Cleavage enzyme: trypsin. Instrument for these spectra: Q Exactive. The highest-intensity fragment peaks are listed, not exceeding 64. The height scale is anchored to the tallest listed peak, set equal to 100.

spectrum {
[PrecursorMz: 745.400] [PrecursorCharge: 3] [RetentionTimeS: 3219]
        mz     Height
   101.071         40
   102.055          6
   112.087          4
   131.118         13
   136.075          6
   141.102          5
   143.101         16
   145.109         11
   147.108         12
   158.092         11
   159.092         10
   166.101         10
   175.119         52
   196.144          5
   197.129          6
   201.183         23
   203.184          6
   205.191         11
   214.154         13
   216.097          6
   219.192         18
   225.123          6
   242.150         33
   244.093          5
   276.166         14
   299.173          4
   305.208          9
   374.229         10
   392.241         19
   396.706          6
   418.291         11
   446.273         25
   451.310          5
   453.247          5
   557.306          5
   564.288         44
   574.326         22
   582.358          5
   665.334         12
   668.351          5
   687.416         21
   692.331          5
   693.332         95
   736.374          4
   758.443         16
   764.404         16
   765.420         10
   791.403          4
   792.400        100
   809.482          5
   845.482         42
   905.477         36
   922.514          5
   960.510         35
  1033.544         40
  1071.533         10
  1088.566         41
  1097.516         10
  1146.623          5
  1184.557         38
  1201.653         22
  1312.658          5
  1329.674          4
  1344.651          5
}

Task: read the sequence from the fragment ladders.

The precursor sits at m/z 745.400 with charge 3+, so the neutral mass is 2233.178 Da.

y series, C-terminal end first, starting from the mass of water plus a proton (19.018):
y1 175.119: +156.101 = R
y2 276.166: +101.047 = T
y4 446.273: +170.107 = possibly A + V, or G + L/I
y5 574.326: +128.053 = Q
y6 687.416: +113.090 = L/I
y7 758.443: +71.027 = A
y8 845.482: +87.039 = S
y9 960.510: +115.028 = D
y10 1088.566: +128.056 = Q
y11 1201.653: +113.087 = L/I
Last y -> MH+ (whole peptide): 1032.53 = an open gap

In the b series, reading runs from the N-terminus and begins at a proton (1.007):
b1 392.241: +391.234 = S with the terminal +304.21
b3 564.288: +172.047 = possibly D + G
b4 693.332: +129.044 = E
b5 792.400: +99.068 = V
b6 905.477: +113.077 = L/I
b7 1033.544: +128.067 = Q
b8 1146.623: +113.079 = L/I

Reading, N- to C-terminus: [iTRAQ8plex]-S[172.047]EVLQLQDSALQ[170.107]TR (unresolved stretches are given as masses). I and L are not distinguished.

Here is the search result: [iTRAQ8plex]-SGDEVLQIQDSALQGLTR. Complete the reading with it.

172.047: GD, 172.048 by calculation
170.107: GL, 170.106 by calculation
Total: 2233.186 Da calculated, 2233.178 Da from the precursor.

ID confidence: 0.99
Peak identities: y1 = 175.119 | y2 = 276.166 | y4 = 446.273 | y5 = 574.326 | y6 = 687.416 | y7 = 758.443 | y8 = 845.482 | y9 = 960.510 | y10 = 1088.566 | y11 = 1201.653 | b1 = 392.241 | b3 = 564.288 | b4 = 693.332 | b5 = 792.400 | b6 = 905.477 | b7 = 1033.544 | b8 = 1146.623 | y1-NH3 = 158.092 | y5-NH3 = 557.306 | y10-NH3 = 1071.533 | a4 = 665.334 | a5 = 764.404 | int LQ-CO = 214.154 | int QD-CO = 216.097 | int LQ = 242.150 | int QD = 244.093 | int LQG = 299.173 | Q immonium = 101.071 | E immonium = 102.055 | R-NH3 immonium = 112.087